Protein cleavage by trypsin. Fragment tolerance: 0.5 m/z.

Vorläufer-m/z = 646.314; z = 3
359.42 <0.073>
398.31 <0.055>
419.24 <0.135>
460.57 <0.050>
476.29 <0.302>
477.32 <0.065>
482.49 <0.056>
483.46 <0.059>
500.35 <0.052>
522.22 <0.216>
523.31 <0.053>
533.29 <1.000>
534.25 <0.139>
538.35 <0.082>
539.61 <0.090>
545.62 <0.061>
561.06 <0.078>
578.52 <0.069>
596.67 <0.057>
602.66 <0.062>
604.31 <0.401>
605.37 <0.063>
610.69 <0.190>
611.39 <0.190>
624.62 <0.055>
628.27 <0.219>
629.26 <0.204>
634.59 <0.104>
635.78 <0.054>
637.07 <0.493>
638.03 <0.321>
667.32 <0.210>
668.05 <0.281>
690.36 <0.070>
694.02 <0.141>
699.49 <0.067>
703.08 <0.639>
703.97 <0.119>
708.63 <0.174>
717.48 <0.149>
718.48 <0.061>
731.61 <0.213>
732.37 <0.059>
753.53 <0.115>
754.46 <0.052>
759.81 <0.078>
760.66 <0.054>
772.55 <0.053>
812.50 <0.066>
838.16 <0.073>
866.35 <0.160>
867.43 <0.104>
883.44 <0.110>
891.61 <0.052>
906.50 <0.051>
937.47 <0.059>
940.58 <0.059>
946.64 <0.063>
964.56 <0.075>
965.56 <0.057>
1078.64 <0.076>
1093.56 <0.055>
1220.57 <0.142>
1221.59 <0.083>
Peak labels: 419.24 y3; 476.29 y4; 533.29 y5; 604.31 y6; 717.48 y7; 708.63 y15(2+); 772.55 y16(2+); 838.16 y17(2+); 522.22 b4; 690.36 b6; 906.50 b8; 1220.57 b12; 610.69 b12(2+); 667.32 b13(2+); 703.08 b14(2+); 731.61 b15(2+); 694.02 b14-18(2+); 477.32 y4 M+1; 523.31 b4 M+1; 534.25 y5 M+1; 605.37 y6 M+1; 718.48 y7 M+1; 1221.59 b12 M+1
Call: VYMQPASEGTGVIAGGPM[Oxidation]R 99%
Modified residues: oxidation on M18
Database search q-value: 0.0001